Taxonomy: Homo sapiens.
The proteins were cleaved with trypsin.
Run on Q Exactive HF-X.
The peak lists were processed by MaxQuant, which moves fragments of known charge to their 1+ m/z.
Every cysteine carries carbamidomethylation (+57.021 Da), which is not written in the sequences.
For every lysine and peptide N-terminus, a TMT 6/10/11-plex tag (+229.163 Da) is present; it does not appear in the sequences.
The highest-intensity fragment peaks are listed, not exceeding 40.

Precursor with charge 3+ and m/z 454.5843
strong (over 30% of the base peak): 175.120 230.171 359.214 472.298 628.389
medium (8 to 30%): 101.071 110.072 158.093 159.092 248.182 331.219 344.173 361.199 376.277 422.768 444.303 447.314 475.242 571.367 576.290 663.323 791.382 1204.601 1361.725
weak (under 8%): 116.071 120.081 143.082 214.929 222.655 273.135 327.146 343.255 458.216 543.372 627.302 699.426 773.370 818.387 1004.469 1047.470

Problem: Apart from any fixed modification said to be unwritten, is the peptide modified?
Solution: Negative.

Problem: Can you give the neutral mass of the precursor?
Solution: 1360.731 Da. Working: subtract the proton mass 1.00728 from the m/z, then multiply by 3.

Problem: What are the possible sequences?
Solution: EIVGASTNWR
Reliability: 0.99
Also possible: none in contention

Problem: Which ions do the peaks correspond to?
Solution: 158.093 -> y1-17 | 159.092 -> imm(W) | 175.120 -> y1 | 230.171 -> whole tag | 331.219 -> a1 | 344.173 -> y2-17 | 359.214 -> b1 | 361.199 -> y2 | 444.303 -> a2 | 458.216 -> y3-17 | 472.298 -> b2 | 475.242 -> y3 | 543.372 -> a3 | 571.367 -> b3 | 576.290 -> y4 | 628.389 -> b4 | 663.323 -> y5 | 699.426 -> b5 | 773.370 -> y7-18 | 791.382 -> y7

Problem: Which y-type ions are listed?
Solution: y1, y2, y3, y4, y5 and y7.